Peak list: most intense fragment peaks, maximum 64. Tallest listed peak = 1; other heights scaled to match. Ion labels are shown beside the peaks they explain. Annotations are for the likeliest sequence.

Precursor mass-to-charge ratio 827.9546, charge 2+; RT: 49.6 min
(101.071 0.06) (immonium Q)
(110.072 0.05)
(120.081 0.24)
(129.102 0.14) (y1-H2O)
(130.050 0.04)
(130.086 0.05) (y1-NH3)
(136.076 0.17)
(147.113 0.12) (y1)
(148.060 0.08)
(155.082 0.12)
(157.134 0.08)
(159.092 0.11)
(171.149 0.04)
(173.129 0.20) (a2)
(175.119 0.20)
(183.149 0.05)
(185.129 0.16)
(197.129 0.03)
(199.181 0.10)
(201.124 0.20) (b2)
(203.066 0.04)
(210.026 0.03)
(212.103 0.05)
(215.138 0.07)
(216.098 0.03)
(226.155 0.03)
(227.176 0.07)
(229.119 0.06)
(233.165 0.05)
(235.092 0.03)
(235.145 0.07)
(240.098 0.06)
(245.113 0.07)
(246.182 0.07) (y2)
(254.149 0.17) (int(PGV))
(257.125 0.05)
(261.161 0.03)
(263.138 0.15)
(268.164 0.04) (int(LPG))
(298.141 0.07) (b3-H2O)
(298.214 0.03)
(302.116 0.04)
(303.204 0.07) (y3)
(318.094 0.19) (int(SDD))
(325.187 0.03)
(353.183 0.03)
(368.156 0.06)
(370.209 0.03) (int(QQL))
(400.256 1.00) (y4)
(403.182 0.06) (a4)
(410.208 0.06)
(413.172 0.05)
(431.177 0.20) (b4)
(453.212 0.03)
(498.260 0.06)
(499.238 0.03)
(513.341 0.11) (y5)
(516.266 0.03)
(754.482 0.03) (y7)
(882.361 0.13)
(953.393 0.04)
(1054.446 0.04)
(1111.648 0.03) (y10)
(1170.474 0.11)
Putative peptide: LSDDITQQQLLPGVK
Posterior probability: 99%
Other contenders: n/a
Chemical formula: C72H123N19O25
Precursor mass error: +0.5 ppm
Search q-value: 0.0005
Observed mass: 1653.895 Da
Peptide ends: one end was not made by the enzyme
Stretches of unproven order: L1-S2, T6-Q8, Q9-L10

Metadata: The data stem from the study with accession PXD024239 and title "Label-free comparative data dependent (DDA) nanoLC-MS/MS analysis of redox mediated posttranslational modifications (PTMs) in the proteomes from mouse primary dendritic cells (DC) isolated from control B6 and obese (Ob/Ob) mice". Taxon: Mus musculus. Proteins were proteolysed with trypsin. Run on Q Exactive HF.